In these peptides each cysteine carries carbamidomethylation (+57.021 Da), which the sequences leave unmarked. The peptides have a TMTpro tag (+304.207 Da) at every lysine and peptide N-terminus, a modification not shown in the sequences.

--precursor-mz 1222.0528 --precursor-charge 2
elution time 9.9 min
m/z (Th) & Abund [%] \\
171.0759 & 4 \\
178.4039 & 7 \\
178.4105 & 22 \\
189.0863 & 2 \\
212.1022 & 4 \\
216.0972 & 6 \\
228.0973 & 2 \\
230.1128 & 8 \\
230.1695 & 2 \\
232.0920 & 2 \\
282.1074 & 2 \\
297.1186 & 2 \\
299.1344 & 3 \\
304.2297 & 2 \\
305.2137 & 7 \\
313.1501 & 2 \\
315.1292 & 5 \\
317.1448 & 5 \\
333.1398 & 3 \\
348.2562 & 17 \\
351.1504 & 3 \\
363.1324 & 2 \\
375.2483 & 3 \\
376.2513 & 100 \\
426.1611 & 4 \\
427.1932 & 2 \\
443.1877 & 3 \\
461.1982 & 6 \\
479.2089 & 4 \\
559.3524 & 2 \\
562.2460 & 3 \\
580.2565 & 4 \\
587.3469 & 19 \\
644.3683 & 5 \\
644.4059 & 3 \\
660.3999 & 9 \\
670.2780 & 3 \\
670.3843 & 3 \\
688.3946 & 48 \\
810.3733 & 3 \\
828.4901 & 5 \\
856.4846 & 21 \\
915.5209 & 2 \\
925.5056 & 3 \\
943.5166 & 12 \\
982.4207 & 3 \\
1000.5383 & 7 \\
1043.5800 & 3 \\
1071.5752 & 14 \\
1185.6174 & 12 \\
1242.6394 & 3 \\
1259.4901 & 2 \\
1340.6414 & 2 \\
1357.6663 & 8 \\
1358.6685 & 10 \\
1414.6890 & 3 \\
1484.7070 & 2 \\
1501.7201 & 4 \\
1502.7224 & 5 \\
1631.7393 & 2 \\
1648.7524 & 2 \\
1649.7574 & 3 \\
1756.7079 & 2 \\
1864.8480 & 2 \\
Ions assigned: 376.2513 = b_1, 688.3946 = b_4, 856.4846 = b_6, 587.3469 = b_3, 348.2562 = a_1, 1071.5752 = b_9, 1185.6174 = b_10, 943.5166 = b_7, 1358.6685 = b_12 13C, 660.3999 = a_4, 230.1128 = int(QT), 1357.6663 = b_12, 1000.5383 = b_8, 305.2137 = cleaved tag, 461.1982 = y_5-H2O, 216.0972 = int(NT), 317.1448 = int(SQT), 1502.7224 = b_14 13C, 828.4901 = a_6, 479.2089 = y_5, 1501.7201 = b_14, 580.2565 = y_6, 212.1022 = int(PN), 1043.5800 = a_9, 299.1344 = int(SQT-H2O), 1414.6890 = b_13, 670.3843 = b_4-H2O, 333.1398 = y_4-H2O, 1649.7574 = b_15 13C, 1242.6394 = b_11, 351.1504 = y_4, 925.5056 = b_7-H2O, 562.2460 = y_6-H2O, 313.1501 = int(PNT), 1631.7393 = b_15-NH3, 189.0863 = y_2-H2O, 1648.7524 = b_15, 559.3524 = a_3, 1340.6414 = b_12-NH3, 915.5209 = a_7, 363.1324 = int(M(ox)SQ), 232.0920 = int(SGS)
Putative IDs:
#1 APNTPASGANGDGSM(ox)SQTQSGST	99%
Mods: oxidation on M15
Theoretical neutral mass: 2442.0890 Da
Precursor error: +0.9 ppm
Intensity explained: 82%
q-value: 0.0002
Protein: Protease 1 (P15636)
Location: 287-309
Species: Achromobacter lyticus
Neutral mass: 2442.091 Da
Termini: one end was not made by the enzyme

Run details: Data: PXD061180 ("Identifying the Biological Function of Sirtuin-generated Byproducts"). Sample organism: Homo sapiens. Sample conditions: strain: HCT116; material: cell lysate; extract: soluble fraction after 48-58 °C heat gradient; multiplexed treatments: water control, O-acetyl-ADP-ribose, ADP-ribose, nicotinamide, NAD, AMP (1 mM each). enzyme=trypsin. Tandem mass spectra were obtained on Orbitrap Fusion Lumos by means of HCD fragmentation.